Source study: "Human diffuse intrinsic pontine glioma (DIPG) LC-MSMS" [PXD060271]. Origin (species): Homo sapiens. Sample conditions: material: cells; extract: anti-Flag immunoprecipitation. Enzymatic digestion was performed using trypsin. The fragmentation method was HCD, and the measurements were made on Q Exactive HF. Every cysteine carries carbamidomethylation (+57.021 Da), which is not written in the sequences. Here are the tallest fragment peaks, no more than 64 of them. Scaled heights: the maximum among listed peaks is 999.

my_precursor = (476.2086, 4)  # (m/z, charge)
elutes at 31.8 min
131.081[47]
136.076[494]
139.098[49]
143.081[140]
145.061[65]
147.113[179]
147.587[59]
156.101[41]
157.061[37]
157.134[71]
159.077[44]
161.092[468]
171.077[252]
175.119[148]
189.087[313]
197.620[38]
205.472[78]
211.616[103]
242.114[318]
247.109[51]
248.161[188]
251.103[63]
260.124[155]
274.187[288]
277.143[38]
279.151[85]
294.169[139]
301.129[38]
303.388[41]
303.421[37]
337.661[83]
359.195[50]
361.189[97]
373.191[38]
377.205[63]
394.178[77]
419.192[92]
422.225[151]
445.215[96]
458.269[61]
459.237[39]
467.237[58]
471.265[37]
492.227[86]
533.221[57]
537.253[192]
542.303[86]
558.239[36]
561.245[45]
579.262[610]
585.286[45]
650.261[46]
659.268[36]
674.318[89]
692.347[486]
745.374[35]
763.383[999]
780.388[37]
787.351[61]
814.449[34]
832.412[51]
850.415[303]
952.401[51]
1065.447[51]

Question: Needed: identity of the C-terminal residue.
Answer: Lysine, K.

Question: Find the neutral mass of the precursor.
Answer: From (m/z − 1.00728) × 4 we get 1900.805 Da.

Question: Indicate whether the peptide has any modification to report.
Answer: No reportable modification.

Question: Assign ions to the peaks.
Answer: y1 +K at 147.113, y5 at 537.253, y6 +H at 674.318, y6 2+ at 337.661, y7 2+ +Y at 419.192, y8 +D at 952.401, y9 2+ +Y at 558.239, y11 2+ +SD at 659.268, b2 +RH at 294.169, b2 2+ at 147.587, b3 +Q at 422.225, b3 2+ at 211.616, b4 +Y at 585.286, b6 +SD at 787.351, b6 2+ at 394.178, b8 +YD at 1065.447, b8 2+ at 533.221, y5-H2O 2+ at 260.124, y11-H2O 2+ at 650.261, b2-NH3 at 277.143, imm. Y at 136.076

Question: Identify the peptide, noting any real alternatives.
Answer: RHQYSDYDYHSSSEK - 0.99

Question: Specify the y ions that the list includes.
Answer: y1, y5, y6, y7, y8, y9 and y11.

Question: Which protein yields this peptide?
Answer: Tight junction protein 2 (TJP2, Q9UDY2), residues 420 to 434.